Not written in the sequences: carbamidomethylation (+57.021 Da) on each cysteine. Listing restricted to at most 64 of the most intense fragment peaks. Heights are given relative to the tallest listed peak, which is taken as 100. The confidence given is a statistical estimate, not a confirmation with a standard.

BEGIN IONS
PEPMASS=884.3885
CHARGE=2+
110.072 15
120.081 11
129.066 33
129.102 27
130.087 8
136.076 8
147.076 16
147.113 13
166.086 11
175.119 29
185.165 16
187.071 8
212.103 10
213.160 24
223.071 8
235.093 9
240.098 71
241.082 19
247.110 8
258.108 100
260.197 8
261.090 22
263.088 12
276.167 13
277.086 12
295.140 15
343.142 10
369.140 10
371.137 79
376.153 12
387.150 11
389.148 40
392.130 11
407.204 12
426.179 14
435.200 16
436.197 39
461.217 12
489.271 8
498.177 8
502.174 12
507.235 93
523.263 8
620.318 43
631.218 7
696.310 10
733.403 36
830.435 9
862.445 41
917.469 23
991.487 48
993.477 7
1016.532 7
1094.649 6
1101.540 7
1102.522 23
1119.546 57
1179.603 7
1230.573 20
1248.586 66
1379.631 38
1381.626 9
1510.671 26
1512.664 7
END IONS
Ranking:
1) EQMMEQEELIACTR (0.99)
Modifications: only the fixed ones
Theoretical neutral mass: 1766.7637 Da
Error: -0.7 ppm
Explained intensity: 69%
Bond coverage: 12 of 13
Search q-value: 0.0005
Neutral mass: 1766.762 Da
Peaks accounted for: 258.11 (b2); 507.24 (y4); 371.14 (b3-H2O); 240.10 (b2-H2O); 1248.59 (y10); 1119.55 (y9); 991.49 (y8); 620.32 (y5); 862.45 (y7); 389.15 (b3); 436.20 (y3); 1379.63 (y11); 733.40 (y6); 175.12 (y1); 1510.67 (y12); 1102.52 (y9-NH3); 261.09 (int(ME)); 1230.57 (y10-H2O); 241.08 (b2-NH3); 276.17 (y2); 502.17 (b4-H2O); 263.09 (int(MM)); 387.15 (int(EQE)); 392.13 (int(MME)); 369.14 (int(EQE-H2O)); 235.09 (int(MM-CO)); 1101.54 (y9-H2O); 631.22 (b5-H2O)

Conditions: Organisms in this study: Spodoptera frugiperda and Trichoplusia ni. The sample: strain: Sf21; material: cells; extract: tryptic peptides, high pH reversed-phase prefractionated; method: MaxQuant Andromeda peak list, HCD FTMS. The peptides come from proteins digested with trypsin. Fragment peaks have been charge-reduced to 1+ wherever their charge could be determined.